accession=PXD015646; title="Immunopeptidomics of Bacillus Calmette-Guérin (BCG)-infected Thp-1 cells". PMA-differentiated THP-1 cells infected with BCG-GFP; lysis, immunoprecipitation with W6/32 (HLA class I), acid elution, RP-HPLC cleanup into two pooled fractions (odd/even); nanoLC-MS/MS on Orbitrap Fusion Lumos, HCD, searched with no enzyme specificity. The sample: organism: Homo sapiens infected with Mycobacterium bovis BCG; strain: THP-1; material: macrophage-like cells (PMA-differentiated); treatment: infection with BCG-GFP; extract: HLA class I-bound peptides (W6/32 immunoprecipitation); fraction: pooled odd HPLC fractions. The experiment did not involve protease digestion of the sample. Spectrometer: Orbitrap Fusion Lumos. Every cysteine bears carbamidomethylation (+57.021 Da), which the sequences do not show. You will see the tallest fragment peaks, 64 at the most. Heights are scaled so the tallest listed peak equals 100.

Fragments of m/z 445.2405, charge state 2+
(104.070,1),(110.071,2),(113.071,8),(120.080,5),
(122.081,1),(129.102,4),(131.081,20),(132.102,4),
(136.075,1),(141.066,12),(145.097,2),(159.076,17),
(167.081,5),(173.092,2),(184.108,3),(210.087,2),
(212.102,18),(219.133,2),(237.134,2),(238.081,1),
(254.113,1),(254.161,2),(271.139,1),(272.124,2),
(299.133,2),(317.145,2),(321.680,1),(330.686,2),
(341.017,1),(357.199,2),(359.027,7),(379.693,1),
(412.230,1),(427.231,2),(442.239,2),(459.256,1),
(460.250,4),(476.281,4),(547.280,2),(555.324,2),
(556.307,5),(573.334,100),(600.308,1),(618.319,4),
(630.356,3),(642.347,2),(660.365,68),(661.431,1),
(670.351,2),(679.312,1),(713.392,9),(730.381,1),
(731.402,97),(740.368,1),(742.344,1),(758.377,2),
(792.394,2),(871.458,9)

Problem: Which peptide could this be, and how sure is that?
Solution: GTASPRTSL, probability 0.99

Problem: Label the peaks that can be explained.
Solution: {"a(2)": 131.081, "y(1)": 132.102, "b(2)-H2O": 141.066, "internal TA-CO": 145.097, "b(2)": 159.076, "internal TA": 173.092, "b(3)-H2O": 212.102, "y(2)": 219.133, "internal PR": 254.161, "b(4)-H2O": 299.133, "b(4)": 317.145, "y(6)-H2O++": 321.680, "y(6)++": 330.686, "y(7)-H2O++": 357.199, "b(8)++": 379.693, "internal ASPR": 412.230, "internal SPRT": 442.239, "y(4)-NH3": 459.256, "y(4)": 476.281, "y(5)-H2O": 555.324, "y(5)-NH3": 556.307, "y(5)": 573.334, "y(6)": 660.365, "y(7)-H2O": 713.392, "a(8)": 730.381, "y(7)": 731.402, "b(8)-H2O": 740.368, "b(8)": 758.377}

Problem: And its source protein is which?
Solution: Bridging integrator 2 (BIN2, Q9UBW5, Homo sapiens), residues 455 to 463.